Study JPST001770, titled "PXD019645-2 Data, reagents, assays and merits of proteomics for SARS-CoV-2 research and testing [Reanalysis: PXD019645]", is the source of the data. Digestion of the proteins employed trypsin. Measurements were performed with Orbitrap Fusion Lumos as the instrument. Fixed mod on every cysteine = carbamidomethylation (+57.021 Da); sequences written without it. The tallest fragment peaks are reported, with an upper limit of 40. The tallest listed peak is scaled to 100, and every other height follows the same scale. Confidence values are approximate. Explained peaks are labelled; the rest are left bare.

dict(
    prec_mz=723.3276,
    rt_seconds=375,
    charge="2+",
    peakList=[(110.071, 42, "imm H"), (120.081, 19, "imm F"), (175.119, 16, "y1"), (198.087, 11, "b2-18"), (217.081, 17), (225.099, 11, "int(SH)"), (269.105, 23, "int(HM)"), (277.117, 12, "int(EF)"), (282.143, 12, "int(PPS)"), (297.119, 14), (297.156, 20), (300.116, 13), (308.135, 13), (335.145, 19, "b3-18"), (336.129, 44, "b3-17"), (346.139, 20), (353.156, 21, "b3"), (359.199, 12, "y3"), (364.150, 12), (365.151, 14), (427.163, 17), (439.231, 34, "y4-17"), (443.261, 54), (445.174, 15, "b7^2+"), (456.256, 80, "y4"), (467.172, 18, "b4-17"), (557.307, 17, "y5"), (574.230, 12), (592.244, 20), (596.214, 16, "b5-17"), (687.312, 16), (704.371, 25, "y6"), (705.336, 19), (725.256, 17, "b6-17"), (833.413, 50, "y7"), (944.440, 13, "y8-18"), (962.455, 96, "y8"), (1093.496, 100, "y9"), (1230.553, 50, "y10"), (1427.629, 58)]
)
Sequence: QSHMEEFTPPSR - 0.99
PTMs: none; Monoisotopic mass: 1444.6405 Da; Mass error: +0.1 ppm; Share of listed intensity explained: 71%; Bond coverage: 9 of 11; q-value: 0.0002; Observed mass: 1444.641 Da; Residues whose order the peaks leave open: Q1-S2, P10-S11